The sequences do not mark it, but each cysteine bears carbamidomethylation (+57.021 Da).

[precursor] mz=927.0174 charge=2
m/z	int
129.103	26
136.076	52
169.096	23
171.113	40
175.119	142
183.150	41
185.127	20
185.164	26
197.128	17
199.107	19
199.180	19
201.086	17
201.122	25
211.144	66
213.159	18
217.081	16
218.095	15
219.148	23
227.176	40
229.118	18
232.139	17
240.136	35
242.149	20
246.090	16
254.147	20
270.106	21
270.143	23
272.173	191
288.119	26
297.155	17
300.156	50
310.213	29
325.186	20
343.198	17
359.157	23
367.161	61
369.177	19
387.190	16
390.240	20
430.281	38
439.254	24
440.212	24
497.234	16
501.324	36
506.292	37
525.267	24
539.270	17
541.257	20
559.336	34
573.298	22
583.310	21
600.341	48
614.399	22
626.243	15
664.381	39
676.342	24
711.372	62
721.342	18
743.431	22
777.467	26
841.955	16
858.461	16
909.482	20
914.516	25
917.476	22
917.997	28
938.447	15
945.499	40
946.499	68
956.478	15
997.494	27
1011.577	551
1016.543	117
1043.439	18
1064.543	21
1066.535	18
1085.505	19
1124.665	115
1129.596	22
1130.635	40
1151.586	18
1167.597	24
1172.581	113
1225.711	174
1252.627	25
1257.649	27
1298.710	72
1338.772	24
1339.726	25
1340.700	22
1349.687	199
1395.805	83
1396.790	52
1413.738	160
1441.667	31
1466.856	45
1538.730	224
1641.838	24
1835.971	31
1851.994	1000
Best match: VASEAGLTLPHLATAFVR (99%)
Mods: none; Mass error: -0.2 ppm; Intensity explained: 28%; Cleavages seen: 10 of 17; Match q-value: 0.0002; Taxon: Streptomyces rimosus; Order not shown by the fragments: V1-A2, S3-E4, G6-L7, A13-V17
Marked peaks: 1011.58 y9 | 1225.71 y11 | 175.12 y1 | 1124.67 y10 | 1395.81 y13 | 711.37 b8-H2O | 1466.86 y14 | 171.11 b2 | 664.38 y6 | 506.29 y9++ | 240.14 b3-H2O | 288.12 internal ASE | 777.47 y7 | 914.52 y8 | 440.21 b5-H2O | 359.16 internal ASEA | 242.15 internal AGL | 369.18 b4-H2O | 343.20 internal AGLT | 387.19 b4 | 841.96 y16++ | 497.23 b6-H2O

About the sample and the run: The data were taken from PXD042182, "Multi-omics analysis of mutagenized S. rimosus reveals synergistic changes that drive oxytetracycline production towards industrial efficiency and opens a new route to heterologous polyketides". Sample species: Streptomyces rimosus subsp. rimosus. Experimental condition: material: cells. The proteins were cleaved with trypsin. Spectra from Q Exactive HF. These are deconvoluted peaks, so an ion of higher charge, the precursor included, can appear at its 1+ m/z.